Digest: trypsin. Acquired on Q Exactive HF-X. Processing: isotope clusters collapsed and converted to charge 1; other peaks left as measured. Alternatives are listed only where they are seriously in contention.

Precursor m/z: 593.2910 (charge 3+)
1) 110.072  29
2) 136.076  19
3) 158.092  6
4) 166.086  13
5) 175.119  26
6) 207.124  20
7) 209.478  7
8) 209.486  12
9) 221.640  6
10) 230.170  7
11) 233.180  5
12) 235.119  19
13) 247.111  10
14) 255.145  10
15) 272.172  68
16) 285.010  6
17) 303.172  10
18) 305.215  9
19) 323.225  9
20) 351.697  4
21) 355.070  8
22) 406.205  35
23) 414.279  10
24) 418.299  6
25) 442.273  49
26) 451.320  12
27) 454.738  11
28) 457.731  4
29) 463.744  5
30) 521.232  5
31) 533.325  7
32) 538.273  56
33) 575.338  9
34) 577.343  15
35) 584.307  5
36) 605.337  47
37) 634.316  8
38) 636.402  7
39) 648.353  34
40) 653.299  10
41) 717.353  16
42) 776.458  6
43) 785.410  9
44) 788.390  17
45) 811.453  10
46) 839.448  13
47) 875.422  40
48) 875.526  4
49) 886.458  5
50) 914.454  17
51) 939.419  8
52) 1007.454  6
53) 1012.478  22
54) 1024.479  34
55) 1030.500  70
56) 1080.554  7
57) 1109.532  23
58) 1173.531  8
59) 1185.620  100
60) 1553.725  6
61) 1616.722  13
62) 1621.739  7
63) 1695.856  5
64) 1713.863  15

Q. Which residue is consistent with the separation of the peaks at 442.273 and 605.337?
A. Gap: 163.064 | Match: tyrosine (Y) | Residue mass: 163.063

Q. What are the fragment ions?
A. 175.119 (y1) | 406.205 (y4) | 521.232 (y5) | 634.316 (y6) | 939.419 (y9) | 1173.531 (y11) | 442.273 (b1) | 221.640 (b1(2+)) | 605.337 (b2) | 303.172 (b2(2+)) | 351.697 (b3(2+)) | 839.448 (b4) | 463.744 (b5(2+)) | 158.092 (y1-17) | 717.353 (y7-64) | 788.390 (y8-64) | 875.422 (y9-64) | 1012.478 (y10-64) | 1109.532 (y11-64) | 454.738 (b5-18(2+)) | 1080.554 (b7-64) | 414.279 (a1) | 577.343 (a2) | 811.453 (a4) | 110.072 (imm(H)) | 136.076 (imm(Y)) | 305.215 (whole tag)

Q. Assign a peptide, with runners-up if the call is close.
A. [TMTpro]-HYPHSAM[Oxidation]LDGSSR
Conf.: 0.99

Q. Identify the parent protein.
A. DBH-like monooxygenase protein 1 (MOXD1, A0A9F2WJ22), residues 17 to 29.

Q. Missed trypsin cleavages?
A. None were missed.

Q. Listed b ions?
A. b1, b2, b3, b4 and b5.